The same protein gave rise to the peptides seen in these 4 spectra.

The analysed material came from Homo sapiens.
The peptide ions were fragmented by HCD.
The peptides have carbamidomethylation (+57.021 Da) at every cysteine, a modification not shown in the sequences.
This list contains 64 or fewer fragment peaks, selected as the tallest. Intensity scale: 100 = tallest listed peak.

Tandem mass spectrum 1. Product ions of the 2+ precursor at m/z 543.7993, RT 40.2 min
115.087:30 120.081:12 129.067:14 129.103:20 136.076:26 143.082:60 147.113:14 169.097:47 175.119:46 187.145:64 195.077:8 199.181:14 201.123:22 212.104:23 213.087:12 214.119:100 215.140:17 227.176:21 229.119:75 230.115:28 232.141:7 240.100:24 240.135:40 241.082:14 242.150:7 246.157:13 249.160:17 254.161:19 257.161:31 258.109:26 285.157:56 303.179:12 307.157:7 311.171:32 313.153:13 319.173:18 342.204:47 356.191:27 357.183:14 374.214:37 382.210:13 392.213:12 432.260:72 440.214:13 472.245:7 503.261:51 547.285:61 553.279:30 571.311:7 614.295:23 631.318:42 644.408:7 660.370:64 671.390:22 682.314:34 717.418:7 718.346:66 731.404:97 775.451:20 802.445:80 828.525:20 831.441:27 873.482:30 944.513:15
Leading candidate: AAAAAALDLSGR
Confidence: 0.99
Next best: none
Annotation:
y1: 175.119
y2: 232.141
y3: 319.173
y4: 432.260
y5: 547.285
y6: 660.370
y7: 731.404
y8: 802.445
y9: 873.482
y10: 944.513
b2: 143.082
b3: 214.119
b4: 285.157
b5: 356.191
a2: 115.087
a4: 257.161
internal-LDL: 342.204

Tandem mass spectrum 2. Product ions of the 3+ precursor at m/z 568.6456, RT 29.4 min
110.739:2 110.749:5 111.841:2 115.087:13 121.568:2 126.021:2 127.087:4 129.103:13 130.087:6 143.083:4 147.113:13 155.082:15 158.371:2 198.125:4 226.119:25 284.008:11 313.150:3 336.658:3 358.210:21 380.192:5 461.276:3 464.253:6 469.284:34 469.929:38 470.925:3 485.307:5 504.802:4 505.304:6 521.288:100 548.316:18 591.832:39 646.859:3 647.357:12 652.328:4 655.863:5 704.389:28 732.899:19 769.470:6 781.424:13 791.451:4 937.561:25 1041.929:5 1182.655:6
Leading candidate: AAPGPQSSAPAQRPQLK
Confidence: 0.99
Next best: none
Annotation:
y1: 147.113
y4: 485.307
y6: 769.470
y8: 937.561
y8 2+: 469.284
y9 2+: 504.802
y10 2+: 548.316
y11: 1182.655
y11 2+: 591.832
y12 2+: 655.863
y13 2+: 704.389
y14 2+: 732.899
y15 2+: 781.424
y15 3+: 521.288
b2: 143.083
y1-H2O: 129.103
y1-NH3: 130.087
y12-H2O 2+: 646.859
y12-NH3 2+: 647.357
a2: 115.087
internal-PG-CO: 127.087
internal-PG: 155.082
internal-PQ-CO: 198.125
internal-PQ: 226.119
internal-PQS: 313.150
internal-PGPQ: 380.192

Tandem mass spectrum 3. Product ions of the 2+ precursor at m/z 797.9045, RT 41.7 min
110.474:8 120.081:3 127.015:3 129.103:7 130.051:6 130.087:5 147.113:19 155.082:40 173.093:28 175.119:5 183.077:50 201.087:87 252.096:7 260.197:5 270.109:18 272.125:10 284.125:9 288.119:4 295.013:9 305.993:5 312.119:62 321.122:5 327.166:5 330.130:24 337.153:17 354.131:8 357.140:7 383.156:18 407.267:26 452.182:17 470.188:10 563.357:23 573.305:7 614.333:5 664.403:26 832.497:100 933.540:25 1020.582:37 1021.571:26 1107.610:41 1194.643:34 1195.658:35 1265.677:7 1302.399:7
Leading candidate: EAEASSSTPATGVFLK
Confidence: 0.99
Next best: none
Annotation:
y1: 147.113
y2: 260.197
y3: 407.267
y5: 563.357
y6: 664.403
y8: 832.497
y9: 933.540
y10: 1020.582
y11: 1107.610
y12: 1194.643
y13: 1265.677
b2: 201.087
b3: 330.130
y1-H2O: 129.103
y1-NH3: 130.087
b2-H2O: 183.077
b3-H2O: 312.119
b4-H2O: 383.156
b5-H2O: 470.188
a2: 173.093
internal-EAS-H2O: 270.109
internal-AEA: 272.125
internal-EAS: 288.119
internal-PATG: 327.166
internal-PATGVF: 573.305
imm(F): 120.081

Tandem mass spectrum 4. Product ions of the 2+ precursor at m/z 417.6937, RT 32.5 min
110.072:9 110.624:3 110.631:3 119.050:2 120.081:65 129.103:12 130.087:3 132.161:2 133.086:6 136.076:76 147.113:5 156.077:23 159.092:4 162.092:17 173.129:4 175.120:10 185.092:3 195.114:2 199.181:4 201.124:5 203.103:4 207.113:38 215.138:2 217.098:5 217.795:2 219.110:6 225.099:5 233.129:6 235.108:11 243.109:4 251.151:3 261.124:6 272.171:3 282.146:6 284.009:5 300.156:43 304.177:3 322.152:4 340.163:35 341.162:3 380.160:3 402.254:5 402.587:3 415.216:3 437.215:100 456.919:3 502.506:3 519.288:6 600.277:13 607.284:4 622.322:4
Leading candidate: FSYPPSH
Confidence: 0.98
Next best: none
Annotation:
y1: 156.077
y2: 243.109
y3: 340.163
y4: 437.215
y4 2+: 219.110
y5: 600.277
b2: 235.108
y2-H2O: 225.099
y3-H2O: 322.152
b2-H2O: 217.098
b3-H2O: 380.160
a2: 207.113
internal-PS: 185.092
internal-PP: 195.114
internal-YP-CO: 233.129
internal-YP: 261.124
internal-PPS: 282.146
imm(H): 110.072
imm(F): 120.081
imm(Y): 136.076

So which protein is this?
Protein phosphatase 1 regulatory subunit 15A (PPP1R15A, O75807).

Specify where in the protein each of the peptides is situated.
FSYPPSH (177-183), AAPGPQSSAPAQRPQLK (284-300), EAEASSSTPATGVFLK (372-387), AAAAAALDLSGR (661-672).

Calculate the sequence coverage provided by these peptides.
8% of the sequence (52 out of 674 residues).